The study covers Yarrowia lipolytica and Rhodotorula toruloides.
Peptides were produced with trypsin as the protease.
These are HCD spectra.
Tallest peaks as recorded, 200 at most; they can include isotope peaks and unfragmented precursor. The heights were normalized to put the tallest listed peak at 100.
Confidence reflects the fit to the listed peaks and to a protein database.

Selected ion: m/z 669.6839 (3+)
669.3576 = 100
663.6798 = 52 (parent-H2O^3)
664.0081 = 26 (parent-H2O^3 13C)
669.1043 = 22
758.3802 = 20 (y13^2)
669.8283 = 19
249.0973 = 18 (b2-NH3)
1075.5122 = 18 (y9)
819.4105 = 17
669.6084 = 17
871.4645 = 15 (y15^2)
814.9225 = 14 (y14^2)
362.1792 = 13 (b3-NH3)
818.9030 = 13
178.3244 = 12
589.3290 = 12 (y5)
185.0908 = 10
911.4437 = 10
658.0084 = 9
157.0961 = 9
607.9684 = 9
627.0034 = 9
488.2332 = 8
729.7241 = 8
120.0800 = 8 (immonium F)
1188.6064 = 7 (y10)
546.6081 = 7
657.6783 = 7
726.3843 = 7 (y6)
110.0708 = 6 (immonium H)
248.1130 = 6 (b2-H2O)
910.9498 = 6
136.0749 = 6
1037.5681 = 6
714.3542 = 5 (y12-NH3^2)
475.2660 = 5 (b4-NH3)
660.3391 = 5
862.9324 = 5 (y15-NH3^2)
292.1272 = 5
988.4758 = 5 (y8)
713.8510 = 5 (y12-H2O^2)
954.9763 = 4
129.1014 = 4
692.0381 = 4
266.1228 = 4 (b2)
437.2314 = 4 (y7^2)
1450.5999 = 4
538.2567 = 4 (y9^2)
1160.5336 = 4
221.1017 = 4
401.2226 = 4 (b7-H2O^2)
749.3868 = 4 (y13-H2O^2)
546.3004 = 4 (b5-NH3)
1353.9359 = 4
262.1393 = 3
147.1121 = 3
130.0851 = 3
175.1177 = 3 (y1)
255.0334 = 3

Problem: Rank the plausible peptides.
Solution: QHLIAQQLSDFHTELAR - almost certain, 99%

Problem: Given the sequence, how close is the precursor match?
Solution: The m/z should be 669.6851 in theory, so the error is -1.7 ppm.

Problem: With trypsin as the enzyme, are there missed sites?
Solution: No site was missed.

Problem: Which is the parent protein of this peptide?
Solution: Uncharacterized protein (FGENESH: predicted gene_14.201, A0A0K3CQR2, Rhodotorula toruloides), residues 789 to 805.